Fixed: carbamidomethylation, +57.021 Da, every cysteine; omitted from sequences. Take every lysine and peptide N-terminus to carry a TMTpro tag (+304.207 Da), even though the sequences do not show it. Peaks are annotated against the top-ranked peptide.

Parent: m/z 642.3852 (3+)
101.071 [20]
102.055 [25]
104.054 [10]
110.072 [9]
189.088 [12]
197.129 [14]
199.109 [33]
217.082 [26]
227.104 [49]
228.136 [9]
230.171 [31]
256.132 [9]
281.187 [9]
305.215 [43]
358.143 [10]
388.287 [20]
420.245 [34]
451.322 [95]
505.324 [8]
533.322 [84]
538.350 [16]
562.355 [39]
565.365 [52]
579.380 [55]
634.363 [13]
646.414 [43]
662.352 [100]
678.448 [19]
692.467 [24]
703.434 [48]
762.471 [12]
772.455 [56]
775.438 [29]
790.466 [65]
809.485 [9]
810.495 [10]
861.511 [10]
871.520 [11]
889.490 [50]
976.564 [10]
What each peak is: 451.322 -> y1, 579.380 -> y2, 692.467 -> y3, 420.245 -> b1, 533.322 -> b2, 646.414 -> b3, 703.434 -> b4, 790.466 -> b5, 976.564 -> b7, 562.355 -> y2-NH3, 772.455 -> b5-H2O, 871.520 -> b6-H2O, 762.471 -> a5, 189.088 -> internal SE-CO, 217.082 -> internal SE, 101.071 -> imm. Q, 102.055 -> imm. E, 305.215 -> whole tag
Ranked matches:
  DILGSVSEQIQK: highly likely
Formula: C72[13C]14H147N17[15N]4O27; Monoisotopic mass: 1924.1126 Da; Precursor error: +11.0 ppm; Cleavages seen: 9 of 11; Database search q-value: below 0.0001

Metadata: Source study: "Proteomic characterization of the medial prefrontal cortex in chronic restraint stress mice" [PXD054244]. This one is from Mus musculus. The sample: material: medial prefrontal cortex. Enzyme: trypsin. Instrument of acquisition: Orbitrap Fusion Lumos.